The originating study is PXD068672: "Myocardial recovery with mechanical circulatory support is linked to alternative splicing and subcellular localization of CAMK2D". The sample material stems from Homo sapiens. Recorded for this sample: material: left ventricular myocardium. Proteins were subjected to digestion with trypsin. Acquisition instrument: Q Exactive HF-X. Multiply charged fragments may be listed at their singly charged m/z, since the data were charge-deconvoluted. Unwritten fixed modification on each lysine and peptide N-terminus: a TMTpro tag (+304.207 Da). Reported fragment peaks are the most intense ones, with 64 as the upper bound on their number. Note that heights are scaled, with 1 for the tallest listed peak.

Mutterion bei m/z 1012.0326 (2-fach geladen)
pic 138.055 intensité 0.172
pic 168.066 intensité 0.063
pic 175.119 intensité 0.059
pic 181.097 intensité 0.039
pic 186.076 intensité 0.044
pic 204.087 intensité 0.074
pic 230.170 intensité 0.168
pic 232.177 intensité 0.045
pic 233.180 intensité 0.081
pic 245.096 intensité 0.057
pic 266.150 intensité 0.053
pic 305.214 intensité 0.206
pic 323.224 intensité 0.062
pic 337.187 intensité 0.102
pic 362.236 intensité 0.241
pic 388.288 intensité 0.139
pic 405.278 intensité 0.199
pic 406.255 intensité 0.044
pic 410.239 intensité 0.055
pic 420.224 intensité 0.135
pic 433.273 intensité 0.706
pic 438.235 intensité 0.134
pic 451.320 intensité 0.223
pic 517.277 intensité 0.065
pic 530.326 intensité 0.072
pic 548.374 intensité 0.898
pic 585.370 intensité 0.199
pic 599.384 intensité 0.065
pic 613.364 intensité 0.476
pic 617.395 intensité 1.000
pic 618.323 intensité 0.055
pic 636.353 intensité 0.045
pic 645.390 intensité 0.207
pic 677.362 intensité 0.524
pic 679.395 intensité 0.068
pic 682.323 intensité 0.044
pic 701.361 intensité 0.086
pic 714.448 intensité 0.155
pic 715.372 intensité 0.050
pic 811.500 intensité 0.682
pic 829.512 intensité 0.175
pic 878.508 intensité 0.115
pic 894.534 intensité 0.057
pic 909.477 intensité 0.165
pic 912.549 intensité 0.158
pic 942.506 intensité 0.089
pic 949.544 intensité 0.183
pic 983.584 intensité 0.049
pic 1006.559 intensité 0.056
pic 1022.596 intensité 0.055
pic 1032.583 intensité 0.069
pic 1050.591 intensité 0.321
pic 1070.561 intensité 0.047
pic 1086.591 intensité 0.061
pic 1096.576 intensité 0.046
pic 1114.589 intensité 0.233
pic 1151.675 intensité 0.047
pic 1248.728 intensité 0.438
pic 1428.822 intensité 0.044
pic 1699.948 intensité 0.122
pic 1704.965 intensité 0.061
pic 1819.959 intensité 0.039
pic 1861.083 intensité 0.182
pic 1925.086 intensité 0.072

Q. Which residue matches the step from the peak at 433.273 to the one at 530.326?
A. The interval measures 97.053 and matches proline (P), residue mass 97.053.

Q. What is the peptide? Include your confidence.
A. GAPM[Oxidation]PPAATPPS[Phospho]PK
Probability: 0.99

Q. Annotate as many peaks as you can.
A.
- y3-98, 617.395
- y2, 548.374
- b2, 433.273
- y5-98, 811.500
- b4, 677.362
- b4-64, 613.364
- y10-98, 1248.728
- b9-64, 1050.591
- b1, 362.236
- b9, 1114.589
- y1, 451.320
- cleaved tag, 305.214
- a2, 405.278
- b8-64, 949.544
- y5, 909.477
- y6-98, 912.549
- y4-98, 714.448
- internal PPAAT, 438.235
- b7-64, 878.508
- internal PPAA, 337.187
- b7, 942.506
- b3, 530.326
- a9, 1086.591
- internal PM[Oxidation], 245.096
- internal PPA, 266.150
- y3, 715.372
- y7-98, 983.584
- y9-98, 1151.675
- b9-18, 1096.576